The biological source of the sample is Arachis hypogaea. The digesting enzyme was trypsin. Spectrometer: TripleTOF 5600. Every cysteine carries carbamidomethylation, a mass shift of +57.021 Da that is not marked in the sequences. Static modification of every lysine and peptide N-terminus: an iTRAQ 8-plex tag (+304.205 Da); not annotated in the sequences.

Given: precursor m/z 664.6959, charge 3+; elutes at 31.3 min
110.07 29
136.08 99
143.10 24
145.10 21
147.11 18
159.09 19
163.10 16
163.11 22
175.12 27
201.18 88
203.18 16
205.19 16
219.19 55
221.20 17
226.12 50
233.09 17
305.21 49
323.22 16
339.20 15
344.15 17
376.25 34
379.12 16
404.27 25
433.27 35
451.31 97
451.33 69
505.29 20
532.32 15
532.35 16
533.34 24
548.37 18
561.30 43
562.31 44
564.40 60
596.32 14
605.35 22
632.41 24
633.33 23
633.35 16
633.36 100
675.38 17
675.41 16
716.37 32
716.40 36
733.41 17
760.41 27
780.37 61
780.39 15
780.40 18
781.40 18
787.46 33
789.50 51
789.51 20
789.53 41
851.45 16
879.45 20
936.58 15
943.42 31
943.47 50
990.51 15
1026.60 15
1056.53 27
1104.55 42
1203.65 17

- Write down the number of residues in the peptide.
  12 residues in total.

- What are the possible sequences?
    AEGAM[Oxidation]YLFPQIK: very strong, 99%

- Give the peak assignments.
  451.31 is y1, 564.40 is y2, 789.51 is y4, 936.58 is y5, 376.25 is b1, 505.29 is b2, 562.31 is b3, 633.35 is b4, 780.39 is b5, 943.47 is b6, 1056.53 is b7, 879.45 is b6-CH4SO, 605.35 is a4, 339.20 is PQI internal, 136.08 is immonium Y, 305.21 is tag ion

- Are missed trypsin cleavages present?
  Missed cleavages: none.

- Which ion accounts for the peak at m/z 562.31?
  m/z 562.31 is due to b3, that is, the first 3 residues (AEG), charge 1+.